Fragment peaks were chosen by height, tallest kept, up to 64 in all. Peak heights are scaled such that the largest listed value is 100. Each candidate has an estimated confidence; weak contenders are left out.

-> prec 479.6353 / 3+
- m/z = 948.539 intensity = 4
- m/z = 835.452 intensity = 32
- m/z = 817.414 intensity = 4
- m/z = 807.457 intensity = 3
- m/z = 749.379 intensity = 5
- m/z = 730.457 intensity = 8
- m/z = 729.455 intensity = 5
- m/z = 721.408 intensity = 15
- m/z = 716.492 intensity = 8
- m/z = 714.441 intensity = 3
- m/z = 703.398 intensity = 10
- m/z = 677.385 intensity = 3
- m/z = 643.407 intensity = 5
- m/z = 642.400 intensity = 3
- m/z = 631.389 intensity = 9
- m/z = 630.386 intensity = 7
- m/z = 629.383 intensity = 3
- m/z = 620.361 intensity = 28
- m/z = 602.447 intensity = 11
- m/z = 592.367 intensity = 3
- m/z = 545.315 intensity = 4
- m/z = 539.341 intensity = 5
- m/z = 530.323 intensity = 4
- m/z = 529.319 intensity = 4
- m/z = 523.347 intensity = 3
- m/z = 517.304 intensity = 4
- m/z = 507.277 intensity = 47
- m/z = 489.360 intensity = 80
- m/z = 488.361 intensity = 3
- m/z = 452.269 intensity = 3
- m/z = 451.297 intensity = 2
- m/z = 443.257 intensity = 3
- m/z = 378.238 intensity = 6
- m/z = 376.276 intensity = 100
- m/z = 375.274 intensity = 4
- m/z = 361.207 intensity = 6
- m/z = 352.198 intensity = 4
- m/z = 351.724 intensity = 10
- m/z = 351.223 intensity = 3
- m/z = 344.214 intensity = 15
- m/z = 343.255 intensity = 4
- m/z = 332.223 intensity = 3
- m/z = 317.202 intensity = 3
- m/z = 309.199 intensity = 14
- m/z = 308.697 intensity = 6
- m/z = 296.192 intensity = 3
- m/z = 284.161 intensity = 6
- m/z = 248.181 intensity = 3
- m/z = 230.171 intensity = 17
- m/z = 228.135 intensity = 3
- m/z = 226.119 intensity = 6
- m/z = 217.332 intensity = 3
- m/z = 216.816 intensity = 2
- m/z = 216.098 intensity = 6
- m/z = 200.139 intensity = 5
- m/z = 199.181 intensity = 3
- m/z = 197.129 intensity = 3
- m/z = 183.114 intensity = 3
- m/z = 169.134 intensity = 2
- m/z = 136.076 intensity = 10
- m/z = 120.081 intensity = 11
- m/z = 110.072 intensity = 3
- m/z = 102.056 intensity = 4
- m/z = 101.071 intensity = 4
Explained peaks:
136.076	imm(Y)
200.139	internal-NL-CO
216.098	internal-TN
228.135	internal-NL
230.171	intact tag
344.214	b1
376.276	y1
489.360	y2
507.277	b2
592.367	a3
602.447	y3
620.361	b3
703.398	b4-H2O
716.492	y4
721.408	b4
807.457	a5
835.452	b5
948.539	b6
Match: (tmt)-NYLTNLLK(tmt)
Confidence: very high, 99%
Molecular formula: C61[13C]8H115N13[15N]2O17 | Monoisotopic mass: 1435.8804 Da | Mass error: +2.5 ppm | Matched intensity: 66% | Backbone bonds with an ion: 7 of 7 | Protein match: Cullin-1 (Cul1, A0A8I5Y0H0) | Protein positions: 98-105 | Species: Rattus norvegicus | Measured neutral mass: 1435.884 Da

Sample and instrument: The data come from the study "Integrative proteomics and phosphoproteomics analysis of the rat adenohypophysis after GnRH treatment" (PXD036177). The sample analysed here came from Rattus norvegicus. Experimental condition: material: adenohypophysis; multiplexed conditions: negative control and GnRH (gonadorelin) treated. The peptides result from digestion with trypsin. Fragmentation was carried out by HCD, with Q Exactive HF as the instrument.